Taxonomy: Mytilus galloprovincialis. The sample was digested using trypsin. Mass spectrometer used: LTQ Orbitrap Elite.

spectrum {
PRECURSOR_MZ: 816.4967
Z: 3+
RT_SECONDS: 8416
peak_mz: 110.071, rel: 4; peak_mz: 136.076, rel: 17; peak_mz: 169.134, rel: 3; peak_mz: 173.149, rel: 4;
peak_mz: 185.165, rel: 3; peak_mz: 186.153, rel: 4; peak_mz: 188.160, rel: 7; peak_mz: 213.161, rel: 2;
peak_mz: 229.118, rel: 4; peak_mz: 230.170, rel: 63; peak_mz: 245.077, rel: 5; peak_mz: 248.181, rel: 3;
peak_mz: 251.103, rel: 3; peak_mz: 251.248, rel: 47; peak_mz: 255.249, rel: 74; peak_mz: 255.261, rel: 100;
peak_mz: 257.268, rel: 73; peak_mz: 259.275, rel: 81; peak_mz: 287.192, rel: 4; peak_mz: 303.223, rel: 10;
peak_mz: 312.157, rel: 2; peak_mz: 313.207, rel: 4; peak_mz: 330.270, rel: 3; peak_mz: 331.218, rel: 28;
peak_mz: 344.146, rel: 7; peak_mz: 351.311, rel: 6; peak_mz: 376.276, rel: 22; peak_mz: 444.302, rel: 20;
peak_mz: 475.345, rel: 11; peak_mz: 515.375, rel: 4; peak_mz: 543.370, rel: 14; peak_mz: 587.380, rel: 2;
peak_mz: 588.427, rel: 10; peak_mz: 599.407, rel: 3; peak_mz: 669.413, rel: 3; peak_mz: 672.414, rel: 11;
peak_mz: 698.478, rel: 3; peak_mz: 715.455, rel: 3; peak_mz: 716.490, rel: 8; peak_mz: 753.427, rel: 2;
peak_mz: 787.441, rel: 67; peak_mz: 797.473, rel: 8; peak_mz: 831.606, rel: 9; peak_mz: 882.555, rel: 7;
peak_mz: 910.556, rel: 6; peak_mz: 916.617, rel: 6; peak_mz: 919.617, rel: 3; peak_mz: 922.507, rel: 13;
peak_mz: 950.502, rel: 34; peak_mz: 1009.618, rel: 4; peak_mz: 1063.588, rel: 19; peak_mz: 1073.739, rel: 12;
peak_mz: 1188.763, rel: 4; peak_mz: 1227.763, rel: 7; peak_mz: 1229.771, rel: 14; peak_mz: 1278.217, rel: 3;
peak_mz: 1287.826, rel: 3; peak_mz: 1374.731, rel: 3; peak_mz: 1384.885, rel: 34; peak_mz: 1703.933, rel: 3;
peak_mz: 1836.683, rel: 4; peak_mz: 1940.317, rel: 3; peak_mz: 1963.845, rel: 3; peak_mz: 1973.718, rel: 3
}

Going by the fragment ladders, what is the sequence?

With a charge of 3+, the precursor at m/z 816.4967 amounts to 2446.468 Da as a neutral molecule.

In the y series, reading runs from the C-terminus and begins at water plus a proton (19.018):
y1 376.276: +357.258 = K(+229.16)
y2 475.345: +99.069 = V
y3 588.427: +113.082 = L/I
y4 716.490: +128.063 = Q
y5 1073.739: +357.249 = K(+229.16)
y6 1188.763: +115.024 = D
y8 1384.885: +196.122 = possibly P + V
Remainder from the last y ion to MH+: 1062.59 = a gap that this step does not resolve

b series, reading in from the N-terminus, initial value a proton (1.007):
b1 331.218: +330.211 = T with the terminal +229.16
b2 444.302: +113.084 = L/I
b3 543.370: +99.068 = V
b4 672.414: +129.044 = E
b5 787.441: +115.027 = D
b6 950.502: +163.061 = Y
b7 1063.588: +113.086 = L/I
b? 1374.731: +311.143 = a gap that this step does not resolve

So far the sequence reads (tmt)-TLVEDYL{196.122}DK(tmt)QLVK(tmt), with masses in place of the unread parts. I and L are not distinguished.

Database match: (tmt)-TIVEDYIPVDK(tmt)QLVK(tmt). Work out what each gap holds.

196.122: PV, 196.121 by calculation
Peptide mass: 2446.466 Da (calculated).

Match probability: 99%
Peak identities:
- imm(Y), 136.076
- cleaved tag, 230.170
- a1, 303.223
- int(PVD), 312.157
- b1, 331.218
- int(VED), 344.146
- y1, 376.276
- b2, 444.302
- y2, 475.345
- a3, 515.375
- b3, 543.370
- y3, 588.427
- int(K(tmt)QL), 599.407
- int(PVDK(tmt)), 669.413
- b4, 672.414
- y4-H2O, 698.478
- y4, 716.490
- b5, 787.441
- int(PVDK(tmt)Q), 797.473
- int(PVDK(tmt)QL), 910.556
- a6, 922.507
- b6, 950.502
- b7, 1063.588
- y5, 1073.739
- y6, 1188.763
- b10, 1374.731
- y8, 1384.885